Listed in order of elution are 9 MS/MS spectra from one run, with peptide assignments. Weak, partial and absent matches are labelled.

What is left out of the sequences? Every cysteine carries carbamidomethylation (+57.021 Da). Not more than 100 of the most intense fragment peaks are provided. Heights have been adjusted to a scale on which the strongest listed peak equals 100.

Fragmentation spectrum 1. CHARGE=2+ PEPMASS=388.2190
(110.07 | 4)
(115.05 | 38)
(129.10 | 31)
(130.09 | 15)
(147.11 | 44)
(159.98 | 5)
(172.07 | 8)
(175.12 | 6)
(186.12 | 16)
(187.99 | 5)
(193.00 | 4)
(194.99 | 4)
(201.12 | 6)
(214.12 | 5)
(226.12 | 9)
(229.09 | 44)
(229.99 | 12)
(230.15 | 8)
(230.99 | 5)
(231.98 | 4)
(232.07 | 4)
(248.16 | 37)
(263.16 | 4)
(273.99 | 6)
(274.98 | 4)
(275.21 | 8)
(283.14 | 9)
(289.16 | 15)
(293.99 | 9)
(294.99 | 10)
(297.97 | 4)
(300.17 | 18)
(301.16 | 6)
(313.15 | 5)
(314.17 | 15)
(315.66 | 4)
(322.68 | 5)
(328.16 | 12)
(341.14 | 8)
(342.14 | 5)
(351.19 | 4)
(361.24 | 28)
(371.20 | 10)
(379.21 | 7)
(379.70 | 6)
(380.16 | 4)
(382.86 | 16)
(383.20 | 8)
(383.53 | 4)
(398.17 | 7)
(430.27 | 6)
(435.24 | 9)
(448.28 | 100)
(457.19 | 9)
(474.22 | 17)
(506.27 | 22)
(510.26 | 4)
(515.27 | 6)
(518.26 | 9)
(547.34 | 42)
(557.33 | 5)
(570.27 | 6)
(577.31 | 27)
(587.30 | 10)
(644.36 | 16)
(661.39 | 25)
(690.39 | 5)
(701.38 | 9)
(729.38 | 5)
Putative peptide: GGNVSLTK
ID confidence: confident, 99%
Interpreted peaks: 115.05 = b_2; 129.10 = y_1-H2O; 130.09 = y_1-NH3; 147.11 = y_1; 172.07 = internal GN; 186.12 = internal NV-CO; 201.12 = internal SL; 214.12 = internal NV; 229.09 = b_3; 230.15 = y_2-H2O; 248.16 = y_2; 300.17 = a_4; 322.68 = y_6-NH3^2+; 328.16 = b_4; 351.19 = y_7-NH3^2+; 361.24 = y_3; 379.21 = parent-H2O^2+; 379.70 = parent-NH3^2+; 398.17 = b_5-NH3; 430.27 = y_4-H2O; 448.28 = y_4; 547.34 = y_5; 644.36 = y_6-NH3; 661.39 = y_6; 701.38 = y_7-NH3

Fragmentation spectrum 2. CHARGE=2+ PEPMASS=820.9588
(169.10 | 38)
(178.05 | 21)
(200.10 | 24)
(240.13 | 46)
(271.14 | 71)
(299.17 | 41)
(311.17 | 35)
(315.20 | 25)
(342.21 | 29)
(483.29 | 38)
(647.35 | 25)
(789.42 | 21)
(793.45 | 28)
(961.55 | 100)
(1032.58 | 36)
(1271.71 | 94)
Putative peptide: VAGAAPAAAPAPAAAPAPAK
ID confidence: probable, 90%
Interpreted peaks: 169.10 = internal AP; 200.10 = internal AGA; 240.13 = internal AAP; 271.14 = internal AGAA; 299.17 = b_4; 311.17 = internal AAPA; 315.20 = y_3; 483.29 = y_5; 793.45 = y_9; 961.55 = y_11; 1032.58 = y_12; 1271.71 = y_15

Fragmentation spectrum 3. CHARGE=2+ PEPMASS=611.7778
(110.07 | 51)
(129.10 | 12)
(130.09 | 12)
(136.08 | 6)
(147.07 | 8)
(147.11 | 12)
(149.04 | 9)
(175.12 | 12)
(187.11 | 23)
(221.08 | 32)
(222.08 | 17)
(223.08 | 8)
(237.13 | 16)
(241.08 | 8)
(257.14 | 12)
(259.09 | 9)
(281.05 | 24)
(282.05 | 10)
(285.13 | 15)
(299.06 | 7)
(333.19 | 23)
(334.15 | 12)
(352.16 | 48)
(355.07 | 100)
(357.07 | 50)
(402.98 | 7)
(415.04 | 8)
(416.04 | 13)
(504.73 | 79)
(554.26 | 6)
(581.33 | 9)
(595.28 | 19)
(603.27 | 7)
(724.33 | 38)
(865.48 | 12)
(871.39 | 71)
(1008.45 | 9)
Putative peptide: DVHFEFDSAR
ID confidence: confident, 99%
Interpreted peaks: 110.07 = H immonium; 175.12 = y_1; 187.11 = a_2; 237.13 = internal VH; 257.14 = internal HF-CO; 285.13 = internal HF; 333.19 = y_3; 334.15 = b_3-H2O; 352.16 = b_3; 504.73 = y_8^2+; 554.26 = y_9^2+; 595.28 = y_5; 603.27 = parent-NH3^2+; 724.33 = y_6; 871.39 = y_7; 1008.45 = y_8

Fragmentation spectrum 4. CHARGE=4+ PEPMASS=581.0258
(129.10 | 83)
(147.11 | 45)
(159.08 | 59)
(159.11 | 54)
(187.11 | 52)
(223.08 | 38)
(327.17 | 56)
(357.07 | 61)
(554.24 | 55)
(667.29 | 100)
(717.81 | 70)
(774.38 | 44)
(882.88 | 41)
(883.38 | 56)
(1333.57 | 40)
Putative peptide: TGVSVLGCLTPEHEDHNEAGAK
ID confidence: probable, 90%
Interpreted peaks: 129.10 = y_1-H2O; 147.11 = y_1; 159.08 = b_2; 159.11 = internal VS-CO; 187.11 = internal VS; 327.17 = b_4-H2O; 554.24 = y_10^2+; 667.29 = y_12^2+; 717.81 = y_13^2+; 774.38 = b_8; 882.88 = y_16^2+; 883.38 = y_16^2+ M+1; 1333.57 = y_12

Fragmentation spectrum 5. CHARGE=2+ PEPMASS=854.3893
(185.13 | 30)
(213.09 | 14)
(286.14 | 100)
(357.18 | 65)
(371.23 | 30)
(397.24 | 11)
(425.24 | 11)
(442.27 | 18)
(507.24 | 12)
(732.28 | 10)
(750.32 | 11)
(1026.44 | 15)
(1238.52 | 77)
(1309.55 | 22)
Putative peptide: LGDIAPDFEQDSSEGK
ID confidence: probable, 90%
Interpreted peaks: 185.13 = internal IA; 213.09 = internal PD; 286.14 = b_3; 357.18 = internal GDIA; 507.24 = y_5; 732.28 = internal PDFEQD; 750.32 = y_7; 1026.44 = y_9; 1238.52 = y_11; 1309.55 = y_12

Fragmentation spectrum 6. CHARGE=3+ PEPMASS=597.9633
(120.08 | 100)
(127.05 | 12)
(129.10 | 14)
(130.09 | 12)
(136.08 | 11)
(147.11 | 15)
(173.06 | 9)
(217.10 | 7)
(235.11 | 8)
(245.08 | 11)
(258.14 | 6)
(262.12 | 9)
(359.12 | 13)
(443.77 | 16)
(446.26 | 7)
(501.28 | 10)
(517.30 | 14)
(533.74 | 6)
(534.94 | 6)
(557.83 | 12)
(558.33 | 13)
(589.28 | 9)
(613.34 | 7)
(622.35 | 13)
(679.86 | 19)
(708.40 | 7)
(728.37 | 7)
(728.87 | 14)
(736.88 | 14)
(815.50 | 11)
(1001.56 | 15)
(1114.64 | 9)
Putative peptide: GDFNDEIDAGIKAGIEK
ID confidence: possible, 50%
Alternative assignments: GDFNDEIDAGLKAGIEK (possible, 50%)
These differ only by I and L, which have the same mass.
Interpreted peaks, taking the likeliest candidate: 120.08 = F immonium; 129.10 = y_1-H2O; 130.09 = y_1-NH3; 147.11 = y_1; 173.06 = b_2; 245.08 = internal DE; 258.14 = y_2-H2O; 262.12 = internal FN; 359.12 = internal NDE; 443.77 = y_9^2+; 446.26 = y_4; 501.28 = y_10^2+; 517.30 = y_5; 557.83 = y_11^2+; 558.33 = y_11^2+ M+1; 613.34 = y_12-H2O^2+; 622.35 = y_12^2+; 679.86 = y_13^2+; 728.37 = y_14-NH3^2+; 736.88 = y_14^2+; 815.50 = y_8; 1001.56 = y_10; 1114.64 = y_11

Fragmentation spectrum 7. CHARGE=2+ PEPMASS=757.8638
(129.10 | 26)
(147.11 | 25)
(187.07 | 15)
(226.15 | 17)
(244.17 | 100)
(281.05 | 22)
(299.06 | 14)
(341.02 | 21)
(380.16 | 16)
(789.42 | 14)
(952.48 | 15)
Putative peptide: EGAGTFYDM(ox)VAIPK
ID confidence: probable, 90%
Interpreted peaks: 129.10 = y_1-H2O; 147.11 = y_1; 187.07 = b_2; 226.15 = y_2-H2O; 244.17 = y_2; 789.42 = y_7; 952.48 = y_8

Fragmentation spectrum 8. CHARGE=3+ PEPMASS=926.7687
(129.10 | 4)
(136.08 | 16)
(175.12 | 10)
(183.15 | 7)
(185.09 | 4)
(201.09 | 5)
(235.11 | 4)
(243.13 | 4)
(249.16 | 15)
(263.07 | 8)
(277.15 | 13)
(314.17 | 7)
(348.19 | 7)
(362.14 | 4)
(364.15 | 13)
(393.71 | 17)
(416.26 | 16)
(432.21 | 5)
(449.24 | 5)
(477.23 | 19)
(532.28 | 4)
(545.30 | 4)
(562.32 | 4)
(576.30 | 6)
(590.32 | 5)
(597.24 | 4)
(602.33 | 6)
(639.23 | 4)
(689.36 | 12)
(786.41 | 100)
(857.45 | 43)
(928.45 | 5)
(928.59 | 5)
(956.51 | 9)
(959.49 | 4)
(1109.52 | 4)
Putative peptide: IYAEIVGYGATSDGYDM(ox)VAPSGEGAIR
ID confidence: probable, 90%
Interpreted peaks: 136.08 = Y immonium; 175.12 = y_1; 185.09 = internal PS; 201.09 = internal AE; 235.11 = internal YA; 243.13 = internal EI; 249.16 = a_2; 263.07 = internal DM(ox); 277.15 = b_2; 314.17 = internal AEI; 348.19 = b_3; 362.14 = internal DM(ox)V; 364.15 = internal YAE; 393.71 = y_8^2+; 416.26 = y_4; 449.24 = a_4; 477.23 = b_4; 545.30 = y_5; 562.32 = a_5; 590.32 = b_5; 602.33 = y_6; 689.36 = y_7; 786.41 = y_8; 857.45 = y_9; 956.51 = y_10

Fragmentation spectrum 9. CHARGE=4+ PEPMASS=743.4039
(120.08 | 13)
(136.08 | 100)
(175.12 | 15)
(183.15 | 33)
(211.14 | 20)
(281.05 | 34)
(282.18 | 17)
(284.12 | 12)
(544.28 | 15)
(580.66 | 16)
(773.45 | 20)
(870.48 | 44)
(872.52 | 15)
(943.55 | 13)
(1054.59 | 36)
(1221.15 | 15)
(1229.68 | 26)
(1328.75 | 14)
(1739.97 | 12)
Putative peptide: GVYPIAFDPASLPADKVSQAAVDELLKR
ID confidence: probable, 90%
Interpreted peaks: 120.08 = F immonium; 136.08 = Y immonium; 175.12 = y_1; 183.15 = internal PI-CO; 211.14 = internal PI; 282.18 = internal PIA; 284.12 = internal DPA; 544.28 = internal PIAFD; 580.66 = y_16^3+; 773.45 = y_6; 870.48 = y_16^2+; 872.52 = y_7; 943.55 = y_8; 1054.59 = y_20^2+; 1221.15 = y_23^2+; 1229.68 = y_11; 1328.75 = y_12; 1739.97 = y_16

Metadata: Experimental condition: material: biological traces on historical clothing; extract: SDS-PAGE single band, trypsin digest. Peptides were produced with trypsin as the protease. Instrument used: Orbitrap Astral.